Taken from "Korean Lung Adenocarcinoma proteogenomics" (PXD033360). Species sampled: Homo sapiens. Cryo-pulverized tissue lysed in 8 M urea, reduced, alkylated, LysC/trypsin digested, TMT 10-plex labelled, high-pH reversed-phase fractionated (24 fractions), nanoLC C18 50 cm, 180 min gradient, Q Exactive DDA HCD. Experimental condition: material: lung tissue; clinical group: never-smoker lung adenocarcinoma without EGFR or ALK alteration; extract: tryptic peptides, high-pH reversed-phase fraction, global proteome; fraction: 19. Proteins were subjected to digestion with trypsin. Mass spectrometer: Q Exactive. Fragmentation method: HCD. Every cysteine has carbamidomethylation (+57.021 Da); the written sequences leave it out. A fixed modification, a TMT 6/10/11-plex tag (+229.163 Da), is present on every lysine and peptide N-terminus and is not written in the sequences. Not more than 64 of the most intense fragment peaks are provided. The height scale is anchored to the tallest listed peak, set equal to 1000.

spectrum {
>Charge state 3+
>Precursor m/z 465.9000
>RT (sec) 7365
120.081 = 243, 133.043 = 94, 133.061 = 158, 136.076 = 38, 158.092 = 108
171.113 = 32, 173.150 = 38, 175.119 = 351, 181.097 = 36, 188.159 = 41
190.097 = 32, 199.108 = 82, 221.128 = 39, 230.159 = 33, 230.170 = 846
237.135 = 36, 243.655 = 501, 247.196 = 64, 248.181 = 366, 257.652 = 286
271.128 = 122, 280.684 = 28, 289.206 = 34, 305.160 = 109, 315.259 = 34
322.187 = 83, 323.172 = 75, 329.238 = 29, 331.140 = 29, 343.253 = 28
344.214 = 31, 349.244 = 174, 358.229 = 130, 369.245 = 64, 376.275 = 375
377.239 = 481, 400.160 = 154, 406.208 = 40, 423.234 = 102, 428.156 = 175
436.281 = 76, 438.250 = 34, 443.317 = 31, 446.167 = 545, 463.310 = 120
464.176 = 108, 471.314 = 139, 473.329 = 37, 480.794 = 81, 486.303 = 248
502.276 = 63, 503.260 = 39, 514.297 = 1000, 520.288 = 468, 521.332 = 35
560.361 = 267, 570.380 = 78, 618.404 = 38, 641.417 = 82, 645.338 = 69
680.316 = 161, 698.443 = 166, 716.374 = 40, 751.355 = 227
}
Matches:
  FHMACPTFR	99%
Elemental formula: C60[13C]4H95N16[15N]O14S2
Theoretical neutral mass: 1394.6790 Da
Matched intensity: 55%
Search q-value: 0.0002
Measured neutral mass: 1394.678 Da
Residues whose order the peaks leave open: none
Ion assignments:
175.119 y1
322.187 y2
423.234 y3
520.288 y4
680.316 y5
751.355 y6
377.239 b1
514.297 b2
257.652 b2 2+
645.338 b3
323.172 b3 2+
716.374 b4
158.092 y1-NH3
305.160 y2-NH3
406.208 y3-NH3
502.276 y4-H2O
503.260 y4-NH3
349.244 a1
486.303 a2
171.113 int(PT-CO)
181.097 int(PT-H2O)
199.108 int(PT)
120.081 immonium F
133.043 immonium C(cam)
230.170 intact tag